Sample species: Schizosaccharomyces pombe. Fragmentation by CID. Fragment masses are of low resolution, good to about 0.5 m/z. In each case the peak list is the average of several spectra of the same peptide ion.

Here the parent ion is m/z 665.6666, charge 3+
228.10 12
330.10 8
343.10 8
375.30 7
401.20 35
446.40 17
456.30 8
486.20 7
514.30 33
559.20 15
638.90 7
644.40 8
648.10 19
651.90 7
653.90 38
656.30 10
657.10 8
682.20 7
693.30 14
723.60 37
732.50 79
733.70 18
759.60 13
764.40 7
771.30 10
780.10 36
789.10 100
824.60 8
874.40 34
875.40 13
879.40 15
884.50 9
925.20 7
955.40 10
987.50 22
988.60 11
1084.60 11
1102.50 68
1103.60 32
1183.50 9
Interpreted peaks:
693.30: y6
764.40: y7
879.40: y8
682.20: y13^2+
732.50: y14^2+
824.60: y16^2+
559.20: b11^2+
651.90: b13^2+
874.40: b17^2+
330.10: b3-H2O
514.30: b5-H2O
401.20: b4-H2O or y4-H2O
780.10: b15-H2O^2+ or y15-H2O^2+
789.10: y15^2+ or b15^2+
What it could be:
* EFAAITALSVLDAC(+57.02)NNGTK (good, 90%)
Calculated mass: 1993.9779 Da; Share of listed intensity explained: 49%; Bonds covered: 7 of 18; Source protein: RNA cytidine acetyltransferase (nat10, P87115); Species: Schizosaccharomyces pombe; Order not fixed by the main ion series: E1-A3, A4-I5, A7-L11, C14-G17, T18-K19